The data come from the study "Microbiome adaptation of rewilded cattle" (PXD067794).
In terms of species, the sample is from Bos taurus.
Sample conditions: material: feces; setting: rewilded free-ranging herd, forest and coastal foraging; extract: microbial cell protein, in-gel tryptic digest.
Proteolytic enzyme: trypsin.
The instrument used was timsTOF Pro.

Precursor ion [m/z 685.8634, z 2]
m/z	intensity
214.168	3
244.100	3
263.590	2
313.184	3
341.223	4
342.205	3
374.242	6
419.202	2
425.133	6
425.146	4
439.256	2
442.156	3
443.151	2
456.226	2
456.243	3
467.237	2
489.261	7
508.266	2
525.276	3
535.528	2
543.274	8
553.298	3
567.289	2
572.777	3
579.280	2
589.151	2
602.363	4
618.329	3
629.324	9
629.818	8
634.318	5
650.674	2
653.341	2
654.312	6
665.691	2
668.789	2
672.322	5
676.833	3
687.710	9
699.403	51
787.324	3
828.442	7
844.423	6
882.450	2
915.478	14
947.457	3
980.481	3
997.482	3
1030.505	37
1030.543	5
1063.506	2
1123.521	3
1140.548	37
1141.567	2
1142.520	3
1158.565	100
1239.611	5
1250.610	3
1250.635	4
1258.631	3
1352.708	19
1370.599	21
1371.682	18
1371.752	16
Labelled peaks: 374.242: y3 +LNK | 489.261: y4 +D | 699.403: y6 +PL | 828.442: y7 +E | 915.478: y8 +S | 1030.505: y9 +D | 1158.565: y10 +Q | 629.324: y11^2 +V | 341.223: b3 +LVQ | 456.243: b4 +D | 543.274: b5 +S | 672.322: b6 +E | 882.450: b8 +PL | 997.482: b9 +D | 1140.548: y10-H2O | 1239.611: y11-H2O | 525.276: b5-H2O | 654.312: b6-H2O | 342.205: int(LDL) | 439.256: int(PLDL) | 553.298: int(PLDLN)
Proposed peptide: LVQDSEPLDLNK
Est. probability: 0.99
Chemical formula: C59H99N15O22
Calculated monoisotopic mass: 1369.7089 Da
Cleavages seen: 8 of 11
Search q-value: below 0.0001
Taxon: Bos taurus
Observed mass: 1369.712 Da